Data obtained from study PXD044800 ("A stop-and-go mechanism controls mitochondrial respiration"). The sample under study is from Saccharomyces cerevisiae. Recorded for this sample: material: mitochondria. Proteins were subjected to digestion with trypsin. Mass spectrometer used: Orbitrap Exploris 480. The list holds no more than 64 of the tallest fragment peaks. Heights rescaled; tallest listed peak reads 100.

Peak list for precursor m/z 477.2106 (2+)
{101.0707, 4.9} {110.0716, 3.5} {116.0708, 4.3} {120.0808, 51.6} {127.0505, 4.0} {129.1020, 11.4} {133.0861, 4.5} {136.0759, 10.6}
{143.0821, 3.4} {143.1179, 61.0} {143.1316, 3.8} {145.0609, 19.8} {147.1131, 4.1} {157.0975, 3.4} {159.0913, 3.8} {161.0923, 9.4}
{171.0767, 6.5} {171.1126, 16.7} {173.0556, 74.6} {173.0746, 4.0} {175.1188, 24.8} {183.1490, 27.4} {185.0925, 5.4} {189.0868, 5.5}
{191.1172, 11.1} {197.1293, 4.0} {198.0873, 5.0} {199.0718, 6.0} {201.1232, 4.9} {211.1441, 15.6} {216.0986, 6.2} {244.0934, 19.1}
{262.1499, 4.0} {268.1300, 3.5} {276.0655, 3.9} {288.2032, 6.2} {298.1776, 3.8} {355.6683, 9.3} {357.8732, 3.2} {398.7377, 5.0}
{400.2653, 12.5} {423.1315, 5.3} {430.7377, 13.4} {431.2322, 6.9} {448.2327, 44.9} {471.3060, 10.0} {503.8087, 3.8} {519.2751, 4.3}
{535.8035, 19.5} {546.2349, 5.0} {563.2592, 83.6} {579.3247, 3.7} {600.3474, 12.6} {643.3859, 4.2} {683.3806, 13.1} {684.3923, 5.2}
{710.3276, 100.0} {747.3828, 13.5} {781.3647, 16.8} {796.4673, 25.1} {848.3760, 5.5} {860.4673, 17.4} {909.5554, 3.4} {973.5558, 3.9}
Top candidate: DGAFDC[Carbamidomethyl]LR (0.99)
Modifications: carbamidomethylation on C6
Elemental formula: C39H60N12O14S
Calculated monoisotopic mass: 952.4073 Da
Precursor mass error: -0.6 ppm
Cleavages seen: 6 of 7
Protein's organism: Saccharomyces cerevisiae
Precursor neutral mass: 952.407 Da
Cleavage: one end was not made by the enzyme
Order taken from the database: D1-G2
Explained peaks:
710.3276 y5
563.2592 y4
173.0556 b2
120.0808 imm. F
448.2327 y3
175.1188 y1
145.0609 a2
244.0934 b3
781.3647 y6
355.6683 y5 2+
288.2032 y2
216.0986 a3
423.1315 int(FDC[Carbamidomethyl])
546.2349 y4-NH3
276.0655 int(DC[Carbamidomethyl])